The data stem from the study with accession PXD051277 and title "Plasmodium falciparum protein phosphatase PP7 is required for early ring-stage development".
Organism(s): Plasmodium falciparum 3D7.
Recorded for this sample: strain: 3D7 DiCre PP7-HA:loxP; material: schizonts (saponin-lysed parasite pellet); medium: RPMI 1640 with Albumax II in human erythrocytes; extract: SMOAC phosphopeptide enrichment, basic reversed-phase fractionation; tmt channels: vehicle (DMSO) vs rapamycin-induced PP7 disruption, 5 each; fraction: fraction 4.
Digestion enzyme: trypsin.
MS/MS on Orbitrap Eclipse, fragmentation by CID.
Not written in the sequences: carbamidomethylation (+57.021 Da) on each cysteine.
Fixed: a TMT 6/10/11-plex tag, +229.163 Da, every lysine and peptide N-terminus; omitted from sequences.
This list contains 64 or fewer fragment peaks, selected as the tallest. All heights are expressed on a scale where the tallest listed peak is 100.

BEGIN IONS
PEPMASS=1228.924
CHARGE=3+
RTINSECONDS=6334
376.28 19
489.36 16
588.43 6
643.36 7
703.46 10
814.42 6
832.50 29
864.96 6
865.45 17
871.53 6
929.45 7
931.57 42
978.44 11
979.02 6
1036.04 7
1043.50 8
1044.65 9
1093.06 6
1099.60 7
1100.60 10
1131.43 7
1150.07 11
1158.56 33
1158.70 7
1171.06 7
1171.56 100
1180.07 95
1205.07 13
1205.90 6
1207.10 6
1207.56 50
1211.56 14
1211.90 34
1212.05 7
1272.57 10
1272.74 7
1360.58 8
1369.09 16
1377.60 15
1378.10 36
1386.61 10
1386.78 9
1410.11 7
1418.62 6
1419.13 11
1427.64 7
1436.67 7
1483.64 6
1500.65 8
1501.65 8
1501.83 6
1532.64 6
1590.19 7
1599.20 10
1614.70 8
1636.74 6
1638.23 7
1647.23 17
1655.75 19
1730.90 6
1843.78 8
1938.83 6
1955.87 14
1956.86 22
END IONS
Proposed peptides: {"AINDGNDNDNNNNNNINNN(+0.98)NNNIVEDVLK": "45%", "AINDGNDNDNNNNNNIN(+0.98)NNNNNIVEDVLK": "15%", "AINDGNDNDNNNNNNINN(+0.98)NNNNIVEDVLK": "15%", "AINDGNDNDNNNNNN(+0.98)INNNNNNIVEDVLK": "10%"}
Precursor neutral mass: 3683.750 Da
Assigned peaks (best match):
mz,ion
376.28,y1
489.36,y2
588.43,y3
703.46,y4
832.50,y5
931.57,y6
1044.65,y7
1158.70,y8
1272.74,y9
1386.78,y10
865.45,y13^2
979.02,y15^2
1036.04,y16^2
1093.06,y17^2
1150.07,y18^2
1207.10,y19^2
643.36,b4
814.42,b6
929.45,b7
1043.50,b8
1272.57,b10
1386.61,b11
1500.65,b12
1614.70,b13
1955.87,b16
1483.64,b12-NH3
1938.83,b16-NH3
1501.65,b12 M+1
1956.86,b16 M+1